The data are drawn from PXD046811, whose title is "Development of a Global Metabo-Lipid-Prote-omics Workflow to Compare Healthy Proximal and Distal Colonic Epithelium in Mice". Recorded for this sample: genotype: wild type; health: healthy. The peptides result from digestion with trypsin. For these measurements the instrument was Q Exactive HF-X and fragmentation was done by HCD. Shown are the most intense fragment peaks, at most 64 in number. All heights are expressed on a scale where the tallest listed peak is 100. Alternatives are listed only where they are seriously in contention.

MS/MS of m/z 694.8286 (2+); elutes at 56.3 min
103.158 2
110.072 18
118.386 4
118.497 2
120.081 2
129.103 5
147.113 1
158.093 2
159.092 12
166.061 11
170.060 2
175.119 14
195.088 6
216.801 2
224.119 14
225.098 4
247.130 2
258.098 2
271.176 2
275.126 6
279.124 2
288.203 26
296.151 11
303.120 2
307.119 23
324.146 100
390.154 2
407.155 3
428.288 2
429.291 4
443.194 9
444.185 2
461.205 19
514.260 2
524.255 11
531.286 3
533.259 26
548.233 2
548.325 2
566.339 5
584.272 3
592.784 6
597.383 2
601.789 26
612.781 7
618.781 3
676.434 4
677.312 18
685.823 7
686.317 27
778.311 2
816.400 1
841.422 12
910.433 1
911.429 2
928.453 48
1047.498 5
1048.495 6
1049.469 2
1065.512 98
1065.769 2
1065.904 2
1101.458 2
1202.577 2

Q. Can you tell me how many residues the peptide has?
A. The peptide has 10 residues.

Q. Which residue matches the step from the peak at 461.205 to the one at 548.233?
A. The difference is 87.028, which corresponds to serine (S), residue mass 87.032.

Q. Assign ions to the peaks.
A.
ion	m/z
H immonium	110.07
F immonium	120.08
y(1)-NH3	158.09
W immonium	159.09
y(1)	175.12
int HS	225.10
int HH-CO	247.13
y(2)-NH3	271.18
int HH	275.13
y(2)	288.20
a(2)	296.15
b(2)	324.15
int YNE	407.16
b(3)-H2O	443.19
b(3)	461.21
y(4)-NH3	514.26
y(8)-H2O^2	524.26
y(4)	531.29
y(8)^2	533.26
b(4)	548.23
y(9)-H2O^2	592.78
y(9)^2	601.79
prec-H2O^2	685.82
prec-NH3^2	686.32
y(6)	841.42
y(7)-NH3	911.43
y(7)	928.45
y(8)-H2O	1047.50
y(8)-NH3	1048.50
y(8)	1065.51
b(8)	1101.46
y(9)	1202.58

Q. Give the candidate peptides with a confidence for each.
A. WHHSFYNELR - 0.99

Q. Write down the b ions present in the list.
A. b2, b3, b4 and b8.

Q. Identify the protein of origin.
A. Actin, aortic smooth muscle (Acta2, P62737), residues 88 to 97; the same sequence is also encoded elsewhere (other genes: 2).

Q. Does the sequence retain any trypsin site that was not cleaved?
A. None were missed.